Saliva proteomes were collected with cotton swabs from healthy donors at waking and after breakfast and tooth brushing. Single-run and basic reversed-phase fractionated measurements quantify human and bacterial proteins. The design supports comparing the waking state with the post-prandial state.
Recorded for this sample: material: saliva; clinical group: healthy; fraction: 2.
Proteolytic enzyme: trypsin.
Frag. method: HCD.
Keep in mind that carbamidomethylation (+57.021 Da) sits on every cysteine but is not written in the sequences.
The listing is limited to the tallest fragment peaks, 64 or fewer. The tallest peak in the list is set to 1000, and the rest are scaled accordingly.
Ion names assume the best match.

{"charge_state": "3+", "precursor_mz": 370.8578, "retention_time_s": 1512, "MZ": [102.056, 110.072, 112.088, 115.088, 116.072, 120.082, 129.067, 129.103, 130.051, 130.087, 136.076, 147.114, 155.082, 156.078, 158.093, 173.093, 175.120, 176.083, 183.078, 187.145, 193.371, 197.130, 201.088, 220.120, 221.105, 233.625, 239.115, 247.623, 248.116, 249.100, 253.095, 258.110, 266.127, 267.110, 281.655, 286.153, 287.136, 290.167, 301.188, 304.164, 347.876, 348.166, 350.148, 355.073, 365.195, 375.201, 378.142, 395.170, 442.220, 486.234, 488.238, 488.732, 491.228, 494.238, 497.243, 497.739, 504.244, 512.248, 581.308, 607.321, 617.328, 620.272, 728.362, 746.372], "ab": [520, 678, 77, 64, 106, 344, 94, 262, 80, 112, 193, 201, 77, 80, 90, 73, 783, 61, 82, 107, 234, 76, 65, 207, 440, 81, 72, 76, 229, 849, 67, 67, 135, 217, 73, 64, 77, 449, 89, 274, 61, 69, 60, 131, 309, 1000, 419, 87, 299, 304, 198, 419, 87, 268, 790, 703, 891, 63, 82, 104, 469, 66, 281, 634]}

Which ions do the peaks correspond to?
175.120,y1
304.164,y2
375.201,y3
504.244,y4
617.328,y5
746.372,y6
442.220,y7^2+
365.195,b3
494.238,b4
247.623,b4^2+
607.321,b5
158.093,y1-NH3
286.153,y2-H2O
287.136,y2-NH3
486.234,y4-H2O
728.362,y6-H2O
497.243,y8-H2O^2+
497.739,y8-NH3^2+
348.166,b3-NH3
173.093,internal-EA-CO
183.078,internal-EA-H2O
201.088,internal-EA
239.115,internal-HE-CO
249.100,internal-HE-H2O
266.127,internal-QH
267.110,internal-HE
395.170,internal-QHE
102.056,immonium E
110.072,immonium H
112.088,immonium R-NH3

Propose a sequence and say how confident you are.
VQHELEAQ[Deamidated]R - 99%